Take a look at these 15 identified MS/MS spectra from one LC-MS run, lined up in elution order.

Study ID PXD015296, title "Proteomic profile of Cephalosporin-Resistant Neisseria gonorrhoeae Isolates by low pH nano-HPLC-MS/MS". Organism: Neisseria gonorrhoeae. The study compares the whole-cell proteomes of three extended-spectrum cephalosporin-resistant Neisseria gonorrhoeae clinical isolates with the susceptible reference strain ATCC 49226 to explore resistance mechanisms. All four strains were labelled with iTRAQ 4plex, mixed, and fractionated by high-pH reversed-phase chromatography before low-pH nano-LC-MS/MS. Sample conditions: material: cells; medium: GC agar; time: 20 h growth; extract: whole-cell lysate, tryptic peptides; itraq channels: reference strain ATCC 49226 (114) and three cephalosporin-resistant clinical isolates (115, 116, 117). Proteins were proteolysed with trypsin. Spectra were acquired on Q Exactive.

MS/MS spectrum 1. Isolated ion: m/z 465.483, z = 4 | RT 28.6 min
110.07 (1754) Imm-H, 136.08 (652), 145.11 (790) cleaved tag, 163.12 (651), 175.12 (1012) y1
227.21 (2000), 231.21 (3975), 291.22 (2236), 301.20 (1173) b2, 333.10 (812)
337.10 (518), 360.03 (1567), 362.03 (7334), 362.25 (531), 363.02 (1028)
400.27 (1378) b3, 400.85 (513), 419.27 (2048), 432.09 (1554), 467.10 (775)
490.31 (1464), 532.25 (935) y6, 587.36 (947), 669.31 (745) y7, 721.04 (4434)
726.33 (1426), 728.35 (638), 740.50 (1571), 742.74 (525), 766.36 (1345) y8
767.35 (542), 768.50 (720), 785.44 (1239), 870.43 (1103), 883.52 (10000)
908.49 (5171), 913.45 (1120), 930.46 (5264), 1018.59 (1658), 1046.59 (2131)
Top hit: (itraq4)-GVVMNPVDHPHGGGEGR
Probability: 90%

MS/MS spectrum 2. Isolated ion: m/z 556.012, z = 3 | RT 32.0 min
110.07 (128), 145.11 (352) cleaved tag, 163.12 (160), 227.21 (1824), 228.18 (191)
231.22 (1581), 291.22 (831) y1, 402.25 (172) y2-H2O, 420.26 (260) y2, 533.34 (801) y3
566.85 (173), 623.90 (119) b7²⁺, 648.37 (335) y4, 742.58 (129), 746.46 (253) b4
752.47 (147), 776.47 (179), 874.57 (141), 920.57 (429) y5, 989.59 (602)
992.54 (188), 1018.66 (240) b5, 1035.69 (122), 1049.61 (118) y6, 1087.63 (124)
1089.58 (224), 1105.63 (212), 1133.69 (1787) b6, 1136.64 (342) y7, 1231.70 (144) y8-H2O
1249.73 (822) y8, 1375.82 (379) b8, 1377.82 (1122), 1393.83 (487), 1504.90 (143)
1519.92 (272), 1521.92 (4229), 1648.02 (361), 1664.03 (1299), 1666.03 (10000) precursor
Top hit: (itraq4)-K(itraq4)LSEK(itraq4)DLEK(itraq4)
Probability: 99%

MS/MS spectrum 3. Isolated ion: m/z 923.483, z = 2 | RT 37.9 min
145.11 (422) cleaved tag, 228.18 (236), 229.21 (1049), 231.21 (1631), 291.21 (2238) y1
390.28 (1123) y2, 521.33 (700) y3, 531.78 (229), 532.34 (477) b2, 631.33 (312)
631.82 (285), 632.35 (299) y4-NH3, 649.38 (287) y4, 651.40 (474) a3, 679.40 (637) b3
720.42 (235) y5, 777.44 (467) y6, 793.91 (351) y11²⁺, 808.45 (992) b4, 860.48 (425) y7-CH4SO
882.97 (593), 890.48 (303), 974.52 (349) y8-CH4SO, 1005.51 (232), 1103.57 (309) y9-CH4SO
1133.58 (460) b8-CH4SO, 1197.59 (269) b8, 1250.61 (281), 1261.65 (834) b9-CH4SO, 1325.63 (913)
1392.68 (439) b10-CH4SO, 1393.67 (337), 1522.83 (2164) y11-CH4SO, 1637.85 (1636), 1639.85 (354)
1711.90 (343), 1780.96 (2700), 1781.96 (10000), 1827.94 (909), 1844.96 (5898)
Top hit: (itraq4)-DK(itraq4)FENM(ox)GAQMVK(itraq4)
Probability: 99%

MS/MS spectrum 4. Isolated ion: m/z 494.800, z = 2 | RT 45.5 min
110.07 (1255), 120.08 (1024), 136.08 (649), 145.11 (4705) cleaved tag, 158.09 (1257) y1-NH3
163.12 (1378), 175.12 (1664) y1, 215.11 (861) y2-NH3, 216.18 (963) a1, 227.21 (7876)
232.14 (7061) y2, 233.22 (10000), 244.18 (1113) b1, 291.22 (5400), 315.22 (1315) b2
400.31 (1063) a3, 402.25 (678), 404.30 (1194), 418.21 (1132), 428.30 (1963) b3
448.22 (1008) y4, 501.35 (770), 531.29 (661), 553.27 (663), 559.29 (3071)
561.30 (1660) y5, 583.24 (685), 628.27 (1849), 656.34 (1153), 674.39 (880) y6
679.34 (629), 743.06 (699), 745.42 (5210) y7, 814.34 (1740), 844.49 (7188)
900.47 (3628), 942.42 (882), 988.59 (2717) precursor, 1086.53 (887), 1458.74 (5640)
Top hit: (itraq4)-VALLTDGR
Probability: 99%

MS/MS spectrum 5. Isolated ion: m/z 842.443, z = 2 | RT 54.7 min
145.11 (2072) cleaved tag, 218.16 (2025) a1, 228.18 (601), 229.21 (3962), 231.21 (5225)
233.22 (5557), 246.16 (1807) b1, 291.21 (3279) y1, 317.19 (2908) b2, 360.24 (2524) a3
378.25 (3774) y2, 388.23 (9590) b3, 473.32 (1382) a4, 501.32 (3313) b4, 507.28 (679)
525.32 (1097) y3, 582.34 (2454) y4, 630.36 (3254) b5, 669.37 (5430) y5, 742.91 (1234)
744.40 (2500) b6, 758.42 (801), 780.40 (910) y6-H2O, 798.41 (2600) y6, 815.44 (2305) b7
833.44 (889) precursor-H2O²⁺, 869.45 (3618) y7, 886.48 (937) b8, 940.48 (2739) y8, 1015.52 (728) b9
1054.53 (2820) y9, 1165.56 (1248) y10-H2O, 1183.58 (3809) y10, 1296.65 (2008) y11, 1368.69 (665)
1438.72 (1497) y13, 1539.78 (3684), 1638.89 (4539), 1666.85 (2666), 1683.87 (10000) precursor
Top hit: (itraq4)-TAALENAAESGFSK(itraq4)
Probability: 99%

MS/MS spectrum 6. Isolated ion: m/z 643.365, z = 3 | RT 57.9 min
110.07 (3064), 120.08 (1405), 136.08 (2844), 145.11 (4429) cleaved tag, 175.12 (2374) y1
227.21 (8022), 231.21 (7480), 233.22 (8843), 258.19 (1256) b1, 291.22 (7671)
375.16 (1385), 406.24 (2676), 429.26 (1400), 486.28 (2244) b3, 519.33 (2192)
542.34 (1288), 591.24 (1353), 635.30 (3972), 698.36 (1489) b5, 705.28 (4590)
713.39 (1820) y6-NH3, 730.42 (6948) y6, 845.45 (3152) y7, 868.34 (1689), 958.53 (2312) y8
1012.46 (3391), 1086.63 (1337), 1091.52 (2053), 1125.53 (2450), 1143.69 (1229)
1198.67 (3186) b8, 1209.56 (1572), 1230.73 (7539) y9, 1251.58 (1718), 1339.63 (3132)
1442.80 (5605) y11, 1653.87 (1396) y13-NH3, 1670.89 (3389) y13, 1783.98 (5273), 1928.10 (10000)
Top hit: (itraq4)-INNPDK(itraq4)IDSLINQR
Probability: 99%

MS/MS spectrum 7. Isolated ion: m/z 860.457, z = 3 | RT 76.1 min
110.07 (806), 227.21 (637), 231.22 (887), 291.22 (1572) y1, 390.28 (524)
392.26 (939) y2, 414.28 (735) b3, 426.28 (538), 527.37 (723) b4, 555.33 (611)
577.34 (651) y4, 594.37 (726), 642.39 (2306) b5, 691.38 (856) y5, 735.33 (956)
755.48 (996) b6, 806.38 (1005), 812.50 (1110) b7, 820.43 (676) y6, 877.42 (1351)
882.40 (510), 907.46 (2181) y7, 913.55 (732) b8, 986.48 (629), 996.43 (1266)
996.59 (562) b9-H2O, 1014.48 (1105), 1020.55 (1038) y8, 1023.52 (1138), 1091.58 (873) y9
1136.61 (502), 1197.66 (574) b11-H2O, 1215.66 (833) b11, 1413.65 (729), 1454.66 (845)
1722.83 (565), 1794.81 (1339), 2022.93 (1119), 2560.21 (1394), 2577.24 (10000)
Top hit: (itraq4)-VIGIDLGTTNSC(cam)LAISENGQTK(itraq4)
Probability: 99%
Probable co-eluting peptide: (itraq4)-ESTSGEFGGLGM(ox)EIGQEDGFVK(itraq4) (3+, m/z 860.08): y2 390.28, y4 594.37, b6 735.33, b7 882.40, y8 1023.52, y9 1136.61

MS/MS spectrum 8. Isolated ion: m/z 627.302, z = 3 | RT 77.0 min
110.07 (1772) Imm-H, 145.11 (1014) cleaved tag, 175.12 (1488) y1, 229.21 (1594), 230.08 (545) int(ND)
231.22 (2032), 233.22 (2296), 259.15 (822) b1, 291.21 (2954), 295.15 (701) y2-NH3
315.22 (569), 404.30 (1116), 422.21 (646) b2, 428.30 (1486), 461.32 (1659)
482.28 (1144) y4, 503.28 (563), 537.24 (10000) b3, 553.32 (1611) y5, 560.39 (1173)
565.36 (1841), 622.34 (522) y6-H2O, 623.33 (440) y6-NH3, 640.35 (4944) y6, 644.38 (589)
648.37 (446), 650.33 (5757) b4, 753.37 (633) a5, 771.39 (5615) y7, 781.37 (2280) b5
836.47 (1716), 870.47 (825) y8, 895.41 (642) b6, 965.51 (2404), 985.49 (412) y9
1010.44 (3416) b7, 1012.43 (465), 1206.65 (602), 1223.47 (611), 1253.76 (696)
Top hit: (itraq4)-NYDIMNDVMSAGLHR
Probability: 99%

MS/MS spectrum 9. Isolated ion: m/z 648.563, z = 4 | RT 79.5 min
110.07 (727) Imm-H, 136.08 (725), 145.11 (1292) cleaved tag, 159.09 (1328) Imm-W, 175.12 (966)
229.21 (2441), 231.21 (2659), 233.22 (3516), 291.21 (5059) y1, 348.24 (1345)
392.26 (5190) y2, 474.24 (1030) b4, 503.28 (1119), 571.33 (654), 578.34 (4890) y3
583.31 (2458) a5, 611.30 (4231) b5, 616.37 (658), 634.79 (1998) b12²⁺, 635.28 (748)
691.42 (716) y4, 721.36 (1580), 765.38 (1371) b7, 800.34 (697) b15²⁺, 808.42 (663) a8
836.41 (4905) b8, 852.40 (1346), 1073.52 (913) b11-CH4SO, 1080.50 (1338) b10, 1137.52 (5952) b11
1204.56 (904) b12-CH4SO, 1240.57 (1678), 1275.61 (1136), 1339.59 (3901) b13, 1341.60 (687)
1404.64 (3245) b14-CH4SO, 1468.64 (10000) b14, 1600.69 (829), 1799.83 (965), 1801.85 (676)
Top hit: (itraq4)-ANSGHPGAPM(ox)GMAEMAETLWTK(itraq4)
Probability: 85%
Lower-ranked matches: (itraq4)-ANSGHPGAPMGM(ox)AEMAETLWTK(itraq4), probability 10%
The site of the modification is ambiguous.

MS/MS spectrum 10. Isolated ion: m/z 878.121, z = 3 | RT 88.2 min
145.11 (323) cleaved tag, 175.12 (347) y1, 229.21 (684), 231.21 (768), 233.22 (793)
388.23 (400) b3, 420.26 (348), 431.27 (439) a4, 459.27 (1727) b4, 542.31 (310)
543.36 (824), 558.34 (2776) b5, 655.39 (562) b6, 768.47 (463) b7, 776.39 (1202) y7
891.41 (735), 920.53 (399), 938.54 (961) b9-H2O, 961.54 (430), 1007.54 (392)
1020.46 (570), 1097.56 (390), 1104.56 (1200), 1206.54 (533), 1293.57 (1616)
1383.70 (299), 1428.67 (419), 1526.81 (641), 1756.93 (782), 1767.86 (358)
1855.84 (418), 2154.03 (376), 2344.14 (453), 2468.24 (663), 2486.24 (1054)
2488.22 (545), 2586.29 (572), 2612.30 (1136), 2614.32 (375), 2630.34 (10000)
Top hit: (itraq4)-SGVAVPLSTIATVSWENGTEQSVR
Probability: 90%

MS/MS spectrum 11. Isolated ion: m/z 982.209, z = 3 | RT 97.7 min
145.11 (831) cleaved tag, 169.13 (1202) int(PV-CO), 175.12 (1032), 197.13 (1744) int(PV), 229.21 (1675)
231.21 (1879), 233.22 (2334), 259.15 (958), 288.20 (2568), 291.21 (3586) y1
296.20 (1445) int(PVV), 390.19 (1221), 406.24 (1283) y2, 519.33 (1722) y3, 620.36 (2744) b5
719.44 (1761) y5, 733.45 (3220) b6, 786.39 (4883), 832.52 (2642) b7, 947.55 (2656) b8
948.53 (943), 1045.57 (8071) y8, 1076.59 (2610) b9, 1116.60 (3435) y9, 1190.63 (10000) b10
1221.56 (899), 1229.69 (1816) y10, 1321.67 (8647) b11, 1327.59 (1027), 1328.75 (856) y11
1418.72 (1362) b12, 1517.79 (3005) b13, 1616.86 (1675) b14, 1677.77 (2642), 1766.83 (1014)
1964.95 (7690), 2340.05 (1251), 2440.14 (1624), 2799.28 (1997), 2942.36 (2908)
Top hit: (itraq4)-HGPLALVDENMPVVVIAPNDSLLDK(itraq4)
Probability: 99%

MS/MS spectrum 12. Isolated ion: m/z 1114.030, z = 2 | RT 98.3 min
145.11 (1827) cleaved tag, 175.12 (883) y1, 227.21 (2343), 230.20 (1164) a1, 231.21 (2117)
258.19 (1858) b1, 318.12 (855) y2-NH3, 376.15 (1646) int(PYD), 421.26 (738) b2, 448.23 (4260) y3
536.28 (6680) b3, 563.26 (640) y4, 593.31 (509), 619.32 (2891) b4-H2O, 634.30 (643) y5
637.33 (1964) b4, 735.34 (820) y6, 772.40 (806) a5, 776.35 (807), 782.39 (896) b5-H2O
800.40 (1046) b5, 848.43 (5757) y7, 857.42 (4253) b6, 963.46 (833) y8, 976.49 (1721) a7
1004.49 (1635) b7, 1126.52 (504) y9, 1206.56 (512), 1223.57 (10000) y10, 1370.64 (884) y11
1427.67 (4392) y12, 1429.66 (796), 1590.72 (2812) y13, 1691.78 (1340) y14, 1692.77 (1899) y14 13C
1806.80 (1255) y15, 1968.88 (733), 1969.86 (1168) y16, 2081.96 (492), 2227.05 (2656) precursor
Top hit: (itraq4)-LYDTYGFPYDLTADIC(cam)R
Probability: 99%

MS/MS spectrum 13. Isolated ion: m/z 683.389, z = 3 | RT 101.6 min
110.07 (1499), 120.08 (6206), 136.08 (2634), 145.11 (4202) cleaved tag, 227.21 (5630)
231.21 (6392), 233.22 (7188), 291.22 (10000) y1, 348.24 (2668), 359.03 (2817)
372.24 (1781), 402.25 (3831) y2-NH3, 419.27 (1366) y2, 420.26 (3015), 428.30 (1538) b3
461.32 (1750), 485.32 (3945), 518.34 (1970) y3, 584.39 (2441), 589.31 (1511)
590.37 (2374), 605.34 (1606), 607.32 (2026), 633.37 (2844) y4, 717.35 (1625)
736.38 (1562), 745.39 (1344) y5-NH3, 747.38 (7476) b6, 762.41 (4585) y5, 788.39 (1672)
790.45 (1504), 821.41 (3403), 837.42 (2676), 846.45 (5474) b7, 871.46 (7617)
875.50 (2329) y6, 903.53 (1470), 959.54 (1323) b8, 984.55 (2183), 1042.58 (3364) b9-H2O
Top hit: (itraq4)-ILGM(ox)GDVLTLIEDVQK(itraq4)
Probability: 99%

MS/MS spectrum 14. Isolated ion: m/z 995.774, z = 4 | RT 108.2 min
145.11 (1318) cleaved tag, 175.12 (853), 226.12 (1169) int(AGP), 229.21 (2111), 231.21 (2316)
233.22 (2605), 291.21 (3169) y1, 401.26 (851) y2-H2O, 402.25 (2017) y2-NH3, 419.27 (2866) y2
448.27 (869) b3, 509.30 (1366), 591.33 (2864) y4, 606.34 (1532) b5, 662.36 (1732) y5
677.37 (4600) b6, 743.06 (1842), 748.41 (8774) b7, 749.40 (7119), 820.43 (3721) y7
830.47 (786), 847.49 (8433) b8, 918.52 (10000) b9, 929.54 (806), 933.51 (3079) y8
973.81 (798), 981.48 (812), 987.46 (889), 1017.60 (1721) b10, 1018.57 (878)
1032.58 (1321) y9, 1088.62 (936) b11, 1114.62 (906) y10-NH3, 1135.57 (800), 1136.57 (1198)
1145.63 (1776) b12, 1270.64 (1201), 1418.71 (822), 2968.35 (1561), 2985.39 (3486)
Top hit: (itraq4)-FGVSAAAVAVAGPAGAGAADAEEK(itraq4)TEFDVVLASAGDQK(itraq4)
Probability: 90%

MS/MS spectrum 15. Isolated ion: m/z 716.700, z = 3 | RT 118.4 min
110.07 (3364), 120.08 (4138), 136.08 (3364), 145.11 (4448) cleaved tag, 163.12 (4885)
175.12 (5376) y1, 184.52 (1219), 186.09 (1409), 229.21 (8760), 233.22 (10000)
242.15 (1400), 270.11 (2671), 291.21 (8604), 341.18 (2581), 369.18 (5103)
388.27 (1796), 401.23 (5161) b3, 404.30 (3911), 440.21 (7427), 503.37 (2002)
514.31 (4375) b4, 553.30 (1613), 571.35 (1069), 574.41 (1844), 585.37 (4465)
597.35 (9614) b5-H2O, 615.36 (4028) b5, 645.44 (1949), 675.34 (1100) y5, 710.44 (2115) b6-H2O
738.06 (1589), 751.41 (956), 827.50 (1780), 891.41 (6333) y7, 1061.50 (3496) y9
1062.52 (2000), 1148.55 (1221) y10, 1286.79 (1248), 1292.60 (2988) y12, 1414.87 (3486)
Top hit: (itraq4)-AANITIQGSSGLSEEEIER
Probability: 99%